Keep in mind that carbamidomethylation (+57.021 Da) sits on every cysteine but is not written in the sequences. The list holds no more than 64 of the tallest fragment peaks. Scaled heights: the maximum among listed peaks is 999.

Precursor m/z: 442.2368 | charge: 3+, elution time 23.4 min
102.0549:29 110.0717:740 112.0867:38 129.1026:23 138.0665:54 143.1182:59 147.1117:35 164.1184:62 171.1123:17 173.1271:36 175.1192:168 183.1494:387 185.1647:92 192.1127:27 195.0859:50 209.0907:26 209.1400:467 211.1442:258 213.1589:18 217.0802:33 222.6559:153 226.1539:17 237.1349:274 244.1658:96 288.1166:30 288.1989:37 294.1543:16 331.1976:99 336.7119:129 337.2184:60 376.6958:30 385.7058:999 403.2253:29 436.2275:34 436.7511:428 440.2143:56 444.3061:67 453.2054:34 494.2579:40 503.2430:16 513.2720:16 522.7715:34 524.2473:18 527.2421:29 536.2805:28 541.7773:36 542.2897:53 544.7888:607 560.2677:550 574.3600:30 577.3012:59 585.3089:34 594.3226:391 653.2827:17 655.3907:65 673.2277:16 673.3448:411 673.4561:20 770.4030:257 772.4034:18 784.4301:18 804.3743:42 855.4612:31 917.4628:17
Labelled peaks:
m/z 175.1192: y1
m/z 444.3061: y3
m/z 222.6559: y3^2+
m/z 336.7119: y5^2+
m/z 436.7511: y7^2+
m/z 544.7888: y9^2+
m/z 594.3226: y10^2+
m/z 237.1349: b2
m/z 453.2054: b4
m/z 524.2473: b5
m/z 653.2827: b6
m/z 655.3907: y5-NH3
m/z 784.4301: y6-NH3
m/z 855.4612: y7-NH3
m/z 536.2805: y9-NH3^2+
m/z 209.1400: a2
m/z 217.0802: TD internal
m/z 288.1166: TDA internal
m/z 102.0549: E immonium
m/z 110.0717: H immonium
m/z 112.0867: R-NH3 immonium
Top hit: HVTDAELDRLR
Confidence: near certain, 99%
Modifications: none
Formula: C55H93N19O19
Monoisotopic mass: 1323.6895 Da
Mass error: -0.7 ppm
Intensity explained: 47%
Bonds covered: 7 of 10
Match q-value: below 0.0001
Source protein: Probable oxidoreductase (FRAAL3850, Q0RJ22)
Position in protein: 225-235
Probable second peptide in the scan: IPLGGDSPK [z=2] - y1 147.1117, b2 211.1442, y2 244.1658, y3 331.1976, y5 503.2430, y6 560.2677, y8 770.4030

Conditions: The sample derives from Frankia alni ACN14a. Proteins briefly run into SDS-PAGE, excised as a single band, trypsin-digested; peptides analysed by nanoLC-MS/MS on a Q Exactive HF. Conditions of this sample: strain: ACN14a. The enzyme used for digestion was trypsin.